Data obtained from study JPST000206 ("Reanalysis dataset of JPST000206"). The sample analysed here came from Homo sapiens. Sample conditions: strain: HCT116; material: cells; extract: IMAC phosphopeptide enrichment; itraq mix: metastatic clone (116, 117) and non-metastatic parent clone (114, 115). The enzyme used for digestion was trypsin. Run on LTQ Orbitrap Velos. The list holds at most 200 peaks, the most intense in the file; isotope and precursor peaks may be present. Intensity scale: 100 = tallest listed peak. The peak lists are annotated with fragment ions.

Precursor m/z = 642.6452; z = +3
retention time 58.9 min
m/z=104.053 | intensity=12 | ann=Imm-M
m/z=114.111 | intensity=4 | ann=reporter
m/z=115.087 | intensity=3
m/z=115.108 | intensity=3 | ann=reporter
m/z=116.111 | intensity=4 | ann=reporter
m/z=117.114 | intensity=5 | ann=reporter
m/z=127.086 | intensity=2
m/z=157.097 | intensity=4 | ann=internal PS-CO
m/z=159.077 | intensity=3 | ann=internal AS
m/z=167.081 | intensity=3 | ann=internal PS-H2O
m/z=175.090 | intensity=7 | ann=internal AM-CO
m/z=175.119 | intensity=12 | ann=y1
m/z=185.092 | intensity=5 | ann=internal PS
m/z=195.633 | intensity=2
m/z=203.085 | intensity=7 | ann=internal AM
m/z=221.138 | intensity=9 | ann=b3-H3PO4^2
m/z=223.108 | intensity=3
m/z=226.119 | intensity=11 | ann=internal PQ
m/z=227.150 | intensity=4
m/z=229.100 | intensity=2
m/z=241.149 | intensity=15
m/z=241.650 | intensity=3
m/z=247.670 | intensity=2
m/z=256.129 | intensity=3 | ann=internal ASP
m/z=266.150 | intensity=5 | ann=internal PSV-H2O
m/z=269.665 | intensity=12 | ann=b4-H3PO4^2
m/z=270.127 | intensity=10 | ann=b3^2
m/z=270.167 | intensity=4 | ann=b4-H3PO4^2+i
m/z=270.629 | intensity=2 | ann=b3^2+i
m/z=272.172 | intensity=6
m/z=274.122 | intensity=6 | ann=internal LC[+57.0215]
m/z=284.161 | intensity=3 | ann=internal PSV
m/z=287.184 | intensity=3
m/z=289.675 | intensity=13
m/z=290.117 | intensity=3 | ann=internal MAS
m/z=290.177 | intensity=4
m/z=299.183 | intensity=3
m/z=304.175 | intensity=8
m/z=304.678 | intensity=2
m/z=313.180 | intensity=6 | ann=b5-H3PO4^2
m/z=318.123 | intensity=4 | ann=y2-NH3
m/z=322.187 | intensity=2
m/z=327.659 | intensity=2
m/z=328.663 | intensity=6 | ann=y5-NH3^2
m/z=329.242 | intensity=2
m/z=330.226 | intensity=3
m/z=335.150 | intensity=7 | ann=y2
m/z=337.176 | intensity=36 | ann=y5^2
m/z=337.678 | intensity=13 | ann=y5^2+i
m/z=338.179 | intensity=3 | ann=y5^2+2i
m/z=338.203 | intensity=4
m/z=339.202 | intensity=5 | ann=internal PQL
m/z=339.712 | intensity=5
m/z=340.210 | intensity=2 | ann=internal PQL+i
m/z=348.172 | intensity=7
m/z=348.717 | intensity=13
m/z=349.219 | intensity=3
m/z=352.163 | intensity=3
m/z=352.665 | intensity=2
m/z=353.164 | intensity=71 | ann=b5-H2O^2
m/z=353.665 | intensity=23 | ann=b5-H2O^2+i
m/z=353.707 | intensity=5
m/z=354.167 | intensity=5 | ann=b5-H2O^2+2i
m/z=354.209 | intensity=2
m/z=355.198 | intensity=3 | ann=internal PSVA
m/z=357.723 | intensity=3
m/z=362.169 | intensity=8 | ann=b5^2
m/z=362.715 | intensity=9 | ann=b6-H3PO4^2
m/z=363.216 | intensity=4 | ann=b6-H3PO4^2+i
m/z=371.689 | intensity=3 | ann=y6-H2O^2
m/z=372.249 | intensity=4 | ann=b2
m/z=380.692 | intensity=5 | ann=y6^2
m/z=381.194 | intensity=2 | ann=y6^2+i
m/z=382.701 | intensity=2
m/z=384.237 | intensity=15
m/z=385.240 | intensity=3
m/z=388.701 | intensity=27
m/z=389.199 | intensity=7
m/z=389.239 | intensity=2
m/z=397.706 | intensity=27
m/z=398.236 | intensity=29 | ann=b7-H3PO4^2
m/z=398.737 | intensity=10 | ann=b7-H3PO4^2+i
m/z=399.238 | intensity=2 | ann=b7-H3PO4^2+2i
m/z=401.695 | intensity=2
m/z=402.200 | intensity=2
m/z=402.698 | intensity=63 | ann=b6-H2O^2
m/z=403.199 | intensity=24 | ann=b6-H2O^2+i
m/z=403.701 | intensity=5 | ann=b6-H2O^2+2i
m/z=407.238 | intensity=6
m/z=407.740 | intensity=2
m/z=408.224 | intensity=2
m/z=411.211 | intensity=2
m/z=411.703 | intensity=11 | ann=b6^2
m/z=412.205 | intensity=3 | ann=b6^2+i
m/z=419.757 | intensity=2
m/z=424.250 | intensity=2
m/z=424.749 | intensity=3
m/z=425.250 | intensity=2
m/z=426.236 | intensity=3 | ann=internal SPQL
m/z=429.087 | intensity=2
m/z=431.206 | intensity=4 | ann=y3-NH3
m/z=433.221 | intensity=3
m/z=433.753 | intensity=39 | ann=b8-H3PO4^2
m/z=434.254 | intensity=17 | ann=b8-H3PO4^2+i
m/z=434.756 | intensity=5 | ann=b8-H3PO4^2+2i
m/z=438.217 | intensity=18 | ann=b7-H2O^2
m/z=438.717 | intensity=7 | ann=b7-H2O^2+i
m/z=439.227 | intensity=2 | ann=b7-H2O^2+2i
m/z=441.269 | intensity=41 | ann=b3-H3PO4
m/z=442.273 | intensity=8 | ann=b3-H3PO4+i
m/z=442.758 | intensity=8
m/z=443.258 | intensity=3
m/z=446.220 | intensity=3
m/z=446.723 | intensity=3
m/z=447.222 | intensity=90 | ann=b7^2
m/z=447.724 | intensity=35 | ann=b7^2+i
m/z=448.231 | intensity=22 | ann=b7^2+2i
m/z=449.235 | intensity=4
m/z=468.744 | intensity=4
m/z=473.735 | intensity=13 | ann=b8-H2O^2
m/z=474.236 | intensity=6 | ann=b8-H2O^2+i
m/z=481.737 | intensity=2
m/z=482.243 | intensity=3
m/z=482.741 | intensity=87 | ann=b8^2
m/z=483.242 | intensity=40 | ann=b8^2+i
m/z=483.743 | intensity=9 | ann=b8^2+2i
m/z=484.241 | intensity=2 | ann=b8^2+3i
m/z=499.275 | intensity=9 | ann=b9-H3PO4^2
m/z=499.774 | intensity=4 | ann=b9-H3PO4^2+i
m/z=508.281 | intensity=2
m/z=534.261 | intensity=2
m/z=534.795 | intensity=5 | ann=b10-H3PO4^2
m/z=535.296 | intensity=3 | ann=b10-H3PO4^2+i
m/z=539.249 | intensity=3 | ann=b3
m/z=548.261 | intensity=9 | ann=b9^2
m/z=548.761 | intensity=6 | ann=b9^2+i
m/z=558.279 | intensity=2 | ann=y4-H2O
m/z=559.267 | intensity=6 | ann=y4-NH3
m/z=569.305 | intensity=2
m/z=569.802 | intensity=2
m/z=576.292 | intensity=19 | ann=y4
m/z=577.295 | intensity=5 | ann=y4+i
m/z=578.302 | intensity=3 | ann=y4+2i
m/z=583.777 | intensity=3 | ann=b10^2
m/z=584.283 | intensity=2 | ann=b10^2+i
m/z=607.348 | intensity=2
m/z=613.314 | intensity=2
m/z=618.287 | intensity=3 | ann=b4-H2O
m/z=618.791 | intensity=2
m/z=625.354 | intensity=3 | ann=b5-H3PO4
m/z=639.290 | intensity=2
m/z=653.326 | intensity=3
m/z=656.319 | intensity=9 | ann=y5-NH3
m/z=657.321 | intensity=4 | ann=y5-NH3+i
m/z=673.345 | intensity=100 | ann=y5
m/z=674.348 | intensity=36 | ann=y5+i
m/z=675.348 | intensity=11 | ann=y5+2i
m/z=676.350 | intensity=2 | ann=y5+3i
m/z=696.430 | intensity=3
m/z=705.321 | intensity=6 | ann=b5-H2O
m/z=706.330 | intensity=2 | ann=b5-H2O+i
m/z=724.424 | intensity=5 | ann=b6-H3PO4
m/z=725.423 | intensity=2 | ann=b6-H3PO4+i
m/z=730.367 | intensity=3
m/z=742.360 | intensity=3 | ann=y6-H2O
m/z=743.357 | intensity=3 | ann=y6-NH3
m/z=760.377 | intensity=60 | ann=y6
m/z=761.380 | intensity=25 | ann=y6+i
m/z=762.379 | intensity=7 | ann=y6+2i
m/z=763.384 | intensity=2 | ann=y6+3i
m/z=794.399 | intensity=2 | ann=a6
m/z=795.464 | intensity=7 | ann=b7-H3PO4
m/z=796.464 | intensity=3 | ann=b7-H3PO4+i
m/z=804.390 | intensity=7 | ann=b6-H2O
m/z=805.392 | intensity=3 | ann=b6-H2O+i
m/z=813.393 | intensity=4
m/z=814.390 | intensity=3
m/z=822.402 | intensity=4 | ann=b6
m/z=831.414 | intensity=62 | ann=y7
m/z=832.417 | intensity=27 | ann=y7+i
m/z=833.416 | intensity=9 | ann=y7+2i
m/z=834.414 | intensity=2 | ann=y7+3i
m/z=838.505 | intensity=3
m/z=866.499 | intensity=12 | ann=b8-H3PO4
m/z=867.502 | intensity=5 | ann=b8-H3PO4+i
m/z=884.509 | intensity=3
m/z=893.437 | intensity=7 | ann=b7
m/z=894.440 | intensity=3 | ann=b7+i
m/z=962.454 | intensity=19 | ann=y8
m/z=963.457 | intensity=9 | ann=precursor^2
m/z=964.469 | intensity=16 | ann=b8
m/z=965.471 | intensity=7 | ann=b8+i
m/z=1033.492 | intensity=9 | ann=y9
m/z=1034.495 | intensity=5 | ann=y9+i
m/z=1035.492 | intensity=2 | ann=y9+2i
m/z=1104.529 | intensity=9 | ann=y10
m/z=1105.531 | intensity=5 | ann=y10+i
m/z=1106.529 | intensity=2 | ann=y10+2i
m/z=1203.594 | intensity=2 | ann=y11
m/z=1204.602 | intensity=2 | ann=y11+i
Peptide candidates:
#1 [+144.1021]-ARS[+79.9663]PSVAAMASPQLC[+57.0215]R, probability 0.99
Modifications: an iTRAQ 4-plex tag on the N-terminus, phosphorylation on S3 and carbamidomethylation on C15 | Chemical formula: C73[13C]3H133N25[15N]O26PS2 | Intensity explained: 83% | Bond coverage: 12 of 15 | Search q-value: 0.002 | Source protein: Isoform 2 of 3-mercaptopyruvate sulfurtransferase (MPST, P25325-2) | Residues: 13-28 | Neutral mass: 1924.914 Da | Residues the ladder does not order: A1-R2, P4-S5, Q13-L14